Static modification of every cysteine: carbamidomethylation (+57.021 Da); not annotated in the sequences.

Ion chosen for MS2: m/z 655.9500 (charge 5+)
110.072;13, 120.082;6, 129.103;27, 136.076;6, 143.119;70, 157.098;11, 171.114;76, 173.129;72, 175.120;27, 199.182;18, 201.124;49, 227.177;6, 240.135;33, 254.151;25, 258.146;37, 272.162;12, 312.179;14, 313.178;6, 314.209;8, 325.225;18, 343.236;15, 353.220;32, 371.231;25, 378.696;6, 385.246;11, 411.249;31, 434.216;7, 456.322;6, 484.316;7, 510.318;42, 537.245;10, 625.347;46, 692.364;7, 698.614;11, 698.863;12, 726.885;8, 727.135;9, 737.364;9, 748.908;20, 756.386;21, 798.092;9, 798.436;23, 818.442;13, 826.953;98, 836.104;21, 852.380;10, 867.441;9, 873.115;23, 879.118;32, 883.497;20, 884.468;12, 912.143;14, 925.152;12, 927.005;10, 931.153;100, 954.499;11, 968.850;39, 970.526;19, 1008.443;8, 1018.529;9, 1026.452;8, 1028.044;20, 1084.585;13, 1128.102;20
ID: VASLIGVEGGHSIDSSLGVLRALYQLGMRYL via the M+1 peak (40%) / VASLIGVEGGHSIDSSLGVLRALYQ(+0.98)LGMRYL (25%) / VASLIGVEGGHSIDSSLGVLRALYQLGMR(+0.98)YL (25%)
Taxon: Homo sapiens
Ion assignments (best match): y11^2+ 692.364, y12^2+ +L 748.908, y13^2+ +V 798.436, y14^2+ +G 826.953, y16^2+ +SL 927.005, y17^2+ +S 970.526, y18^2+ +D 1028.044, y19^2+ +I 1084.585, y20^2+ +S 1128.102, y21^3+ +H 798.092, y23^3+ +GG 836.104, y24^3+ +E 879.118, y25^3+ +V 912.143, y26^3+ +G 931.153, y27^3+ +I 968.850, b2 +VA 171.114, b3 +S 258.146, b4 +L 371.231, b5 +I 484.316, b10 883.497, y14-17^2+ 818.442, b3-18 240.135, b4-18 353.220, a2 143.119, Imm-H 110.072, Imm-Y 136.076

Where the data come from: The sample material stems from Homo sapiens. MS/MS fragmentation: HCD.